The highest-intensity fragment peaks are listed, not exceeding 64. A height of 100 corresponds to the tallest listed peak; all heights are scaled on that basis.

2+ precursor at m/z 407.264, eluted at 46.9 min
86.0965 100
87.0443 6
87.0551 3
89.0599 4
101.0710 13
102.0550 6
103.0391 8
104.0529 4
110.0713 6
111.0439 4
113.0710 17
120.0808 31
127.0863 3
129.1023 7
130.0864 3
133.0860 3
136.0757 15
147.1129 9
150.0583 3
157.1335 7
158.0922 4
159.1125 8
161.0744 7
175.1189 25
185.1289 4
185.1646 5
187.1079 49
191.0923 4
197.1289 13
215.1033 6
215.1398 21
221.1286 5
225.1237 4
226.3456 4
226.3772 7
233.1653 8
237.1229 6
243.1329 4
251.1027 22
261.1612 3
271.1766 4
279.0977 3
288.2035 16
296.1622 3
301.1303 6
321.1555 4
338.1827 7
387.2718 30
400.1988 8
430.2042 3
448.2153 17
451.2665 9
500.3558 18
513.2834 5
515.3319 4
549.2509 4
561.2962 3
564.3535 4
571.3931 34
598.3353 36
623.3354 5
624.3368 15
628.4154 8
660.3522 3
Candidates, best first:
  ELALVIR [firm, 98%]
Elemental formula: C37H68N10O10 | Calculated mass: 812.5120 Da | Neutral mass: 812.513 Da
Interpreted peaks: 86.0965 (imm. L/I) | 571.3931 (y5) | 387.2718 (y3) | 175.1189 (y1) | 215.1398 (a2) | 500.3558 (y4) | 288.2035 (y2) | 102.0550 (a1) | 243.1329 (b2) | 225.1237 (b2-H2O) | 271.1766 (y2-NH3) | 158.0922 (y1-NH3) | 296.1622 (b3-H2O)

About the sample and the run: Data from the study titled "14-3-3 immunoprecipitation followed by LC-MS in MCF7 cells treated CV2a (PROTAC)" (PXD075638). This sample is of Homo sapiens origin. Sample conditions: strain: MCF7; material: cells; extract: pan-14-3-3 immunoprecipitation. The proteins underwent trypsin digestion. Spectra from Orbitrap Exploris 480, fragmentation method HCD.